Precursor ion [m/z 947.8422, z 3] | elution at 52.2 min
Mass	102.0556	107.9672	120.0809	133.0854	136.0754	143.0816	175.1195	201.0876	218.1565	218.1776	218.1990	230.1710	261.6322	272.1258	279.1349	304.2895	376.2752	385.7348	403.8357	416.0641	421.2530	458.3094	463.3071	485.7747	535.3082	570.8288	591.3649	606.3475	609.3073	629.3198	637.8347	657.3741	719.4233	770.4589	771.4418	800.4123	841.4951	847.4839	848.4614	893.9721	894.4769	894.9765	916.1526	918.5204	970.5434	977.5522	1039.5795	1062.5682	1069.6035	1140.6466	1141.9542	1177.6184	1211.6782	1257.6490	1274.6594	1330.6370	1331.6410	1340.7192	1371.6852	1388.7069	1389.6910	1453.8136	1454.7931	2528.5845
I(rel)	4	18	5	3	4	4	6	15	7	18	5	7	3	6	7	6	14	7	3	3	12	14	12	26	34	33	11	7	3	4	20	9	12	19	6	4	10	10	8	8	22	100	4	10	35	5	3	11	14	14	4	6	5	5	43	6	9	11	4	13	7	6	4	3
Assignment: [+229.1629]-VQEAIAEVAAELNPDGSAQQQSK[+229.1629] (firm)
Mods: a TMT 6/10/11-plex tag on the N-terminus and a TMT 6/10/11-plex tag on K23 | Elemental formula: C115[13C]8H203N31[15N]2O43 | Calculated monoisotopic mass: 2840.4922 Da | Precursor mass error: +4.4 ppm | Explained intensity: 41% | Cleavages seen: 18 of 22 | Source protein: Glycerol-3-phosphate acyltransferase 1, mitochondrial (Gpam, P97564) | Protein positions: 139-161 | Organism: Rattus norvegicus | Measured neutral mass: 2840.505 Da | Stretches of unproven order: V1-A4, G16-S17
Fragment assignments:
immonium E	102.0556
tag ion	230.1710
AAE internal	272.1258
y1	376.2752
y2	463.3071
y3	591.3649
y10-NH3^2	629.3198
y10^2	637.8347
b4	657.3741
y4	719.4233
b5	770.4589
b6	841.4951
y5	847.4839
y6	918.5204
b7	970.5434
y8	1062.5682
b8	1069.6035
b9	1140.6466
y9	1177.6184
b10	1211.6782
y10	1274.6594
b11	1340.7192
y11-NH3	1371.6852
y11	1388.7069
b12	1453.8136

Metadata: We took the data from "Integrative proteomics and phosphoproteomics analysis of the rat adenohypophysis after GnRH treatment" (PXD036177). The origin of the sample is Rattus norvegicus. Sample conditions: material: adenohypophysis; multiplexed conditions: negative control and GnRH (gonadorelin) treated. Proteins were proteolysed with trypsin. The fragmentation method was HCD, and the measurements were made on Q Exactive HF.